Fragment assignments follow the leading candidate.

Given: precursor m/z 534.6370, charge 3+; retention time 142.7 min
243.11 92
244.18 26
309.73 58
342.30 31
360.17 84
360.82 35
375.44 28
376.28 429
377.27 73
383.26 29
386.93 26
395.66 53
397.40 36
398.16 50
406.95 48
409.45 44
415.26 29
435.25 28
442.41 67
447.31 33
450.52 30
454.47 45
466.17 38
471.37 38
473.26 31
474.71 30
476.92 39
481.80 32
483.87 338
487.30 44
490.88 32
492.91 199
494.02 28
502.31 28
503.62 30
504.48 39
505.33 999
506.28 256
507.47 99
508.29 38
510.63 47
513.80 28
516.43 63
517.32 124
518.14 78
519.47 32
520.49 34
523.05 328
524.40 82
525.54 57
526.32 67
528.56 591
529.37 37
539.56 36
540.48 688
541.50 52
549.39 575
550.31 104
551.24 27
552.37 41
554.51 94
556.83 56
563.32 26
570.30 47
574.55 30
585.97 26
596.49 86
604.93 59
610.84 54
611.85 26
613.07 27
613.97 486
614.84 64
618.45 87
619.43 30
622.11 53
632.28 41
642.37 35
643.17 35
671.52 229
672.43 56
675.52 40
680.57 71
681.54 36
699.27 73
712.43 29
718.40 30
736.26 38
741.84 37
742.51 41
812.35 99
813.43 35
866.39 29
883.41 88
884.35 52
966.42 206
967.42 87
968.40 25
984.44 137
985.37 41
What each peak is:
376.28: y1 +K(tmt)
505.33: y2 +E
618.45: y3 +L
360.17: y4^2+ +T
243.11: b2 +NQ
699.27: b6
812.35: b7 +L
883.41: b8 +A
984.44: b9 +T
492.91: b9^2+
549.39: b10^2+ +L
613.97: b11^2+ +E
487.30: y2-H2O
671.52: y10-H2O^2+
966.42: b9-H2O
483.87: b9-H2O^2+
540.48: b10-H2O^2+
528.56: precursor-H2O^3+
377.27: y1 13C
506.28: y2 13C
619.43: y3 13C
813.43: b7 13C
884.35: b8 13C
967.42: b9-H2O 13C
985.37: b9 13C
Putative IDs:
* NQVEDLLATLEK(tmt) (confidence 99%)
PTMs: a TMT 6/10/11-plex tag on K12 | Theoretical neutral mass: 1600.8875 Da | Mass error: +1.0 ppm | Cleavages seen: 7 of 11 | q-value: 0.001 | Protein match: Nicastrin (NCSTN, Q92542) | Taxon: Homo sapiens | Neutral mass: 1600.889 Da | Residues the ladder does not order: N1-Q2, V3-L6

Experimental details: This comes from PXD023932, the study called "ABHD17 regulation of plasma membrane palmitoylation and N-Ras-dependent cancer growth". Taxonomy: Homo sapiens. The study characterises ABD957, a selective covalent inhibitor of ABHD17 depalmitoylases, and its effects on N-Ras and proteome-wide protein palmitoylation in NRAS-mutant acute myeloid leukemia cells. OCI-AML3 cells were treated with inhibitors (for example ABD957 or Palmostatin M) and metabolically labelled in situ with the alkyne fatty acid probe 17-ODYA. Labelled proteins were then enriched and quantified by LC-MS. Sample details: strain: OCI-AML3; material: cells. Peptides were produced with trypsin as the protease. Spectra were acquired by CID fragmentation. Expect fragment mass errors of up to 0.5 m/z.